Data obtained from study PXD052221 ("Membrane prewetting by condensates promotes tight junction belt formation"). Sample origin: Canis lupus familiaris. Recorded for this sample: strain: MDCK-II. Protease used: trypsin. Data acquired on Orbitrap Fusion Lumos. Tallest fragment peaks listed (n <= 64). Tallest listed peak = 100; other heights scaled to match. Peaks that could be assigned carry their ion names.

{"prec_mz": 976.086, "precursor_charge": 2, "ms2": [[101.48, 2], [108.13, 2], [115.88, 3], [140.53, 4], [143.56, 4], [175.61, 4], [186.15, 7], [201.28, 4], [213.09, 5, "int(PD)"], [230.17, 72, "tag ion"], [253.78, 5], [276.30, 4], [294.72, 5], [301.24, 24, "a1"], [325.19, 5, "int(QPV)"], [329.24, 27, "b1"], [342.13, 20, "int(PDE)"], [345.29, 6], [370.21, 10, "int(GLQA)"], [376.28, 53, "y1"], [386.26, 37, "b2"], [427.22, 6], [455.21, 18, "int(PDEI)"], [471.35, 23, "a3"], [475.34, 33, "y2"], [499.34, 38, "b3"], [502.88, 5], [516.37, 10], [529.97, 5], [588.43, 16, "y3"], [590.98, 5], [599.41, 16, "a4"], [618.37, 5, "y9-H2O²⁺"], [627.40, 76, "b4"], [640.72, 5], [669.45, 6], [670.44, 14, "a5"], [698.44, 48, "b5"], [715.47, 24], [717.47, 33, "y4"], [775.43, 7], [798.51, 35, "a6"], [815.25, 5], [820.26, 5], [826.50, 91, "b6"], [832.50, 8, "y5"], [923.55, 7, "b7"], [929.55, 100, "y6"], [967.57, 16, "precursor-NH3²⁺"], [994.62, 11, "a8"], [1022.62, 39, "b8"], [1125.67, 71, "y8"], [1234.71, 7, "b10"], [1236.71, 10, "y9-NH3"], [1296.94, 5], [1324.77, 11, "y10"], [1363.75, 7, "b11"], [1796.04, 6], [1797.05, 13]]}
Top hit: (tmt)-VGLQAQPVPDEIVK(tmt), probability 99%
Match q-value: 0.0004
Order taken from the database: none